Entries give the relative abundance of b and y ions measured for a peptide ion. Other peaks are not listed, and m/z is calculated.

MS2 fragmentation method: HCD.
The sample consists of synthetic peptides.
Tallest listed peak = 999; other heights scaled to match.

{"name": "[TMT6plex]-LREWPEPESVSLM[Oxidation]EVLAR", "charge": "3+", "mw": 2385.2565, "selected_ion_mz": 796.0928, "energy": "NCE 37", "mz": [175.12, 246.16, 250.18, 314.70, 343.25, 359.24, 407.74, 424.24, 456.27, 458.31, 499.36, 520.79, 569.32, 587.35, 625.33, 628.40, 633.84, 673.85, 677.35, 726.89, 734.39, 770.40, 814.48, 826.95, 847.47, 900.46, 911.53, 934.50, 964.98, 1033.57, 1040.57, 1120.60, 1249.65, 1266.67, 1346.70, 1353.70, 1452.77], "intensity": [470, 90, 90, 230, 120, 120, 170, 10, 270, 300, 60, 999, 250, 220, 30, 140, 500, 30, 509, 200, 90, 410, 160, 160, 60, 70, 30, 230, 50, 50, 519, 100, 60, 100, 100, 70, 40], "ann": ["y1", "y2", "b2^2", "b3^2", "b1", "y3", "b4^2", "y7^2", "b5^2", "y4", "b2", "b6^2", "b7^2", "y5", "y11^2", "b3", "b8^2", "y12^2", "b9^2", "b10^2", "y6", "b11^2", "b4", "b12^2", "y7", "b13^2", "b5", "y8", "b14^2", "y9", "b6", "y10", "y11", "b8", "y12", "b9", "b10"]}

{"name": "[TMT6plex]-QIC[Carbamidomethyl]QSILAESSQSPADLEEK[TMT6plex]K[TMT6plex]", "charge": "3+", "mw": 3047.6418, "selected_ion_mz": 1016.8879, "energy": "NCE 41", "mz": [358.23, 367.27, 376.28, 431.79, 471.31, 552.86, 631.34, 694.41, 733.53, 759.40, 846.43, 862.58, 959.52, 991.62, 1072.60, 1104.70, 1143.64, 1145.63, 1219.73, 1272.68, 1290.77, 1387.82, 1474.85], "intensity": [999, 110, 450, 80, 529, 250, 420, 170, 280, 400, 799, 150, 509, 110, 250, 160, 120, 50, 50, 50, 50, 160, 40], "ann": ["b1", "y2^2", "y1", "y3^2", "b2", "y5^2", "b3", "y8^2", "y2", "b4", "b5", "y3", "b6", "y4", "b7", "y5", "b8", "y17^2", "y6", "b9", "y7", "y8", "y9"]}

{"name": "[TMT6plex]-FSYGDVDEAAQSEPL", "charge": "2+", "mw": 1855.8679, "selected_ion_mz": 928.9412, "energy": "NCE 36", "mz": [132.10, 229.15, 377.24, 464.27, 627.33, 684.36, 799.38, 898.45, 1013.48, 1142.52, 1213.56, 1284.59, 1412.65, 1499.69], "intensity": [40, 999, 90, 100, 100, 70, 599, 240, 400, 250, 190, 110, 40, 20], "ann": ["y1", "y2", "b1", "b2", "b3", "b4", "b5", "b6", "b7", "b8", "b9", "b10", "b11", "b12"]}